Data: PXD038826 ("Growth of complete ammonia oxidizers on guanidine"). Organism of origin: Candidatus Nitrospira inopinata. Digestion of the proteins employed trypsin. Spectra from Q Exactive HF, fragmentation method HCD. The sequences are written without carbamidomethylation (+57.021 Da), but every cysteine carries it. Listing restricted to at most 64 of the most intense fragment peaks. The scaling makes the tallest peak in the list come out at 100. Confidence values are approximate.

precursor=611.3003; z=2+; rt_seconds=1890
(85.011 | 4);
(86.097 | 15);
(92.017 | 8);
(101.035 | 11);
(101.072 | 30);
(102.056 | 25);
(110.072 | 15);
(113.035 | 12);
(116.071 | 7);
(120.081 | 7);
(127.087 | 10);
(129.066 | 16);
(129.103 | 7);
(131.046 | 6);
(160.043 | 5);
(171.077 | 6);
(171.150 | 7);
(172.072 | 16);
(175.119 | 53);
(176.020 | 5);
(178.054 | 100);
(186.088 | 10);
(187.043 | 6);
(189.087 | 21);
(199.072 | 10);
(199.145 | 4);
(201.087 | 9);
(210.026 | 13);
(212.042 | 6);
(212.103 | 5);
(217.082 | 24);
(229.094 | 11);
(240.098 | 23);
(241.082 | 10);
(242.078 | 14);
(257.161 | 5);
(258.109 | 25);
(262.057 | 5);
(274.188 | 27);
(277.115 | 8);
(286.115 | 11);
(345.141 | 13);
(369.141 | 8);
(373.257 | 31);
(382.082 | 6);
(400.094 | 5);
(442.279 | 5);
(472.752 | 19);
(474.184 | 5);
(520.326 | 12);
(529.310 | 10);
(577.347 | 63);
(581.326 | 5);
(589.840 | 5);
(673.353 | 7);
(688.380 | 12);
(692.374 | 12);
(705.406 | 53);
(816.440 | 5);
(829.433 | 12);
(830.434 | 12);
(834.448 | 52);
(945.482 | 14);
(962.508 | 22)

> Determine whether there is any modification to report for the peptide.
Yes, the peptide bears carbamylation on the N-terminus.

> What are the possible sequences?
[+43.0058]-SEQEQGFVVR (prob. 90%)

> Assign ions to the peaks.
y1 at 175.119, y2 at 274.188, y3 at 373.257, y4 at 520.326, y5 at 577.347, y6 at 705.406, y7 at 834.448, y8 at 962.508, b1 at 131.046, y2-NH3 at 257.161, y6-NH3 at 688.380, y7-H2O at 816.440, y8-NH3 at 945.482, y8-H2O 2+ at 472.752, b2-H2O at 242.078, Imm-Q at 101.072, Imm-E at 102.056, Imm-F at 120.081

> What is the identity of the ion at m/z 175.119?
The peak at m/z 175.119 is the ion y1, which here means the last residue (R), charge 1+.

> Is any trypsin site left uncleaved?
Missed cleavages: none.